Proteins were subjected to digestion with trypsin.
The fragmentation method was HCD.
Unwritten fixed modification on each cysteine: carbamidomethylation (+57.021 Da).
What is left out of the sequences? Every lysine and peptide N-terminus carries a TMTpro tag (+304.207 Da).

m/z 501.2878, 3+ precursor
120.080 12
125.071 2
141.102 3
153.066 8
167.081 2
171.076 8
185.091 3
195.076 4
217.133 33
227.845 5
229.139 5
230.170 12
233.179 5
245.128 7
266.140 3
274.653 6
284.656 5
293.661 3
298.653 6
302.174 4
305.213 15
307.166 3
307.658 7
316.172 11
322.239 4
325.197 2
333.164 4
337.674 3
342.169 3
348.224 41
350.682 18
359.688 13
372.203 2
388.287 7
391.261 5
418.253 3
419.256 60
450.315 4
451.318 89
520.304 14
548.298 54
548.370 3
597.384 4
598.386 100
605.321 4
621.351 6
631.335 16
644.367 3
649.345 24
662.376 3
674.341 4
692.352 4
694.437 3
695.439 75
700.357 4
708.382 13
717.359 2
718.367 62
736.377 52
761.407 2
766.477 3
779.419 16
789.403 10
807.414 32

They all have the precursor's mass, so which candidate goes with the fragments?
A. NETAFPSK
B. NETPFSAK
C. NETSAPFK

Option: C; peptide: NETSAPFK. Matched b and y ions stand at 4 for A, 4 for B and 10 for C.

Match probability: 0.99
Assigned peaks:
598.386,y2
451.318,y1
695.439,y3
718.367,b4-H2O
419.256,b1
548.298,b2
736.377,b4
348.224,y3++
217.133,PF-CO internal
807.414,b5
649.345,b3
631.335,b3-H2O
779.419,a5
305.213,intact tag
520.304,a2
708.382,a4
120.080,Imm-F
789.403,b5-H2O
245.128,PF internal
621.351,a3
391.261,a1
766.477,y4
418.253,y5-H2O++